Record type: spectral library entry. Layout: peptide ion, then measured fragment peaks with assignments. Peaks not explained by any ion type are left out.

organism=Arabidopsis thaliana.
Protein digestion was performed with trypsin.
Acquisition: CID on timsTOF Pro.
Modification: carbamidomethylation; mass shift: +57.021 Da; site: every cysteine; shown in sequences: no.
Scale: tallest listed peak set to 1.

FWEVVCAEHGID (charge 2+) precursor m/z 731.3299
[
x=306.166 y=0.129 [a2]
x=334.160 y=0.547 [b2]
x=441.212 y=0.094 [y4]
x=463.204 y=0.540 [b3]
x=498.185 y=0.075 [int(CAEH)]
x=534.281 y=0.084 [a4]
x=552.242 y=0.106 [y5-H2O]
x=562.269 y=0.240 [b4]
x=641.295 y=0.155 [y6]
x=643.326 y=0.043 [b5-H2O]
x=657.809 y=0.079 [y11++]
x=801.331 y=0.926 [y7]
x=900.402 y=1.000 [y8]
x=999.469 y=0.491 [y9]
x=1128.509 y=0.717 [y10]
x=1461.670 y=0.247 [prec]
]
How sure: firm

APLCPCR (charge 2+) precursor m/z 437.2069
[
x=282.182 y=0.071 [b3]
x=318.130 y=0.057 [y2-NH3]
x=414.200 y=0.048 [y3-H2O]
x=415.181 y=0.099 [y3-NH3]
x=418.126 y=0.058 [int(CPC)]
x=432.209 y=0.595 [y3]
x=442.213 y=0.079 [b4]
x=575.213 y=0.201 [y4-NH3]
x=592.243 y=0.917 [y4]
x=705.328 y=1.000 [y5]
x=802.379 y=0.419 [y6]
]
How sure: good